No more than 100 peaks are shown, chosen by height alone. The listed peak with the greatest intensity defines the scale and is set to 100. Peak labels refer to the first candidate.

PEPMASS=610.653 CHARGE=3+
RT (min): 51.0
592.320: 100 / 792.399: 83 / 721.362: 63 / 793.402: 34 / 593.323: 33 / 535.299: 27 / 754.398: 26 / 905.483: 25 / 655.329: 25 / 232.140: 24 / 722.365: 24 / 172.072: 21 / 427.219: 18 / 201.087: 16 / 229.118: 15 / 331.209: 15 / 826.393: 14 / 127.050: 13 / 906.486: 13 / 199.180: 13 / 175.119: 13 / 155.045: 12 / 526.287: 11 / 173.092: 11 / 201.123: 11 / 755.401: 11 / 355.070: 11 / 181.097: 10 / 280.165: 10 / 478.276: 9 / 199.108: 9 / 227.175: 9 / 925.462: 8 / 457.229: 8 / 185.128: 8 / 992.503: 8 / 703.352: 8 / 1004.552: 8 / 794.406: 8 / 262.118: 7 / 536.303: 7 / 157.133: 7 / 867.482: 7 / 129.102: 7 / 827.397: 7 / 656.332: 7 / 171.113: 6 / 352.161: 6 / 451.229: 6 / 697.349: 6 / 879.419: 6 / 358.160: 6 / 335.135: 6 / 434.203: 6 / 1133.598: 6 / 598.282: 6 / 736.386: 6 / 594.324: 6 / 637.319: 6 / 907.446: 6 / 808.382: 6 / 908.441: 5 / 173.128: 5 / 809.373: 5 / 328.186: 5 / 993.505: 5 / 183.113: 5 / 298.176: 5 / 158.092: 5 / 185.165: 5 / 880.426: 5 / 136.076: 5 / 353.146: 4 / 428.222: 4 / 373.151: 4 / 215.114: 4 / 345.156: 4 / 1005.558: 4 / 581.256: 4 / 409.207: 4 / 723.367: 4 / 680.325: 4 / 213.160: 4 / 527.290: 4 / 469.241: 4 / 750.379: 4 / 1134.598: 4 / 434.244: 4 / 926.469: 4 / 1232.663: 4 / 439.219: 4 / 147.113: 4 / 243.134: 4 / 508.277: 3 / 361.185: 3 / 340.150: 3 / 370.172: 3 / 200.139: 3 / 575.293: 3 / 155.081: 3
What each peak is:
175.12: y(1)
232.14: y(2)
331.21: y(3)
478.28: y(4)
535.30: y(5)
592.32: y(6)
721.36: y(7)
361.19: y(7)²⁺
792.40: y(8)
905.48: y(9)
1004.55: y(10)
1133.60: y(11)
1232.66: y(12)
172.07: b(2)
370.17: b(4)
469.24: b(5)
598.28: b(6)
697.35: b(7)
826.39: b(8)
925.46: b(9)
158.09: y(1)-NH3
215.11: y(2)-NH3
575.29: y(6)-NH3
703.35: y(7)-H2O
155.05: b(2)-NH3
352.16: b(4)-H2O
353.15: b(4)-NH3
451.23: b(5)-H2O
581.26: b(6)-NH3
680.33: b(7)-NH3
808.38: b(8)-H2O
809.37: b(8)-NH3
907.45: b(9)-H2O
157.13: internal-IA-CO
171.11: internal-PT-CO
173.09: internal-AE-CO
173.13: internal-TV-CO
181.10: internal-PT-H2O
183.11: internal-TV-H2O
185.13: internal-IA
185.17: internal-VI-CO
199.11: internal-PT
201.09: internal-AE
201.12: internal-TV
213.16: internal-VI
229.12: internal-VE
262.12: internal-GGF
280.17: internal-PTV-H2O
298.18: internal-PTV
328.19: internal-VEV
340.15: internal-EVE-H2O
358.16: internal-EVE
427.22: internal-PTVE
457.23: internal-VEVE
526.29: internal-PTVEV
655.33: internal-PTVEVE
428.22: internal-PTVE 13C
527.29: internal-PTVEV 13C
536.30: y(5) 13C
593.32: y(6) 13C
594.32: y(6) 13C2
656.33: internal-PTVEVE 13C
722.37: y(7) 13C
723.37: y(7) 13C2
793.40: y(8) 13C
794.41: y(8) 13C2
827.40: b(8) 13C
906.49: y(9) 13C
926.47: b(9) 13C
1005.56: y(10) 13C
1134.60: y(11) 13C
Likeliest peptide: GNPTVEVEVIAEGGFVGR
Posterior probability: 0.99
Modified residues: none
Calculated mass: 1828.9319 Da
Cleavages seen: 15 of 17
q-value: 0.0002
From protein: Enolase (eno, A3DBQ5)
Position in protein: 20-37
Observed mass: 1828.937 Da
Order taken from the database: G1-N2, P3-T4

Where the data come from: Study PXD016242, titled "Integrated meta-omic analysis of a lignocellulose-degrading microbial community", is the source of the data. Experimental condition: organism: SEM1b microbial consortium (Ruminiclostridium thermocellum, Coprothermobacter proteolyticus, Methanothermobacter thermautotrophicus and others); material: cells from culture; medium: spruce cellulose medium; time: 23 h. The peptides result from digestion with trypsin. Instrument = Q Exactive; fragmentation = HCD.